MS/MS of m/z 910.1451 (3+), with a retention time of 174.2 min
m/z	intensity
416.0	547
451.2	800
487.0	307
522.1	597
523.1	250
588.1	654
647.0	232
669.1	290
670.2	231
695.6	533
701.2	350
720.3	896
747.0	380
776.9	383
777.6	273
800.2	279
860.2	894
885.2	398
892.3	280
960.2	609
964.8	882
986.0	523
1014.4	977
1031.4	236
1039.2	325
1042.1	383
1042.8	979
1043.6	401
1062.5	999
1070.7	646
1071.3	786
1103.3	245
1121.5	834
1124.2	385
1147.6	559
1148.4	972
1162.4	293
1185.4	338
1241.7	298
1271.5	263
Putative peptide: [TMTpro]-ITGTSNYEDTAGSDIVVITAGIAR
How sure: probable, 90%
Modifications: a TMTpro tag on the N-terminus
Precursor mass error: -4.3 ppm
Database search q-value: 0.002
Stretches of unproven order: I1-A11, G12-V16, A23-R24
Marked peaks:
* 416.0 = y4
* 487.0 = y5
* 588.1 = y6
* 701.2 = y7
* 800.2 = y8
* 1271.5 = y13
* 964.8 = b16++
* 1014.4 = b17++
* 1071.3 = b18++
* 1121.5 = b19++
* 1185.4 = b21++
* 1241.7 = b22++

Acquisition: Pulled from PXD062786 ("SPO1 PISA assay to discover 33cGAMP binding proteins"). Species of origin: Bacillus phage SPO1. Infected lysate plus ligand (200 µM) heated 48–58 °C; soluble fraction reduced, alkylated, precipitated, trypsin/LysC digested, TMTpro 16-plex labelled, pooled, high-pH fractionated (6); Orbitrap Eclipse with FAIMS, 180-min nanoLC, SPS-MS3 quantification. Enzyme used for proteolysis: trypsin. The peptide ions were fragmented by CID; the mass spectrometer was Orbitrap Eclipse. Fragment masses are of low resolution, good to about 0.5 m/z.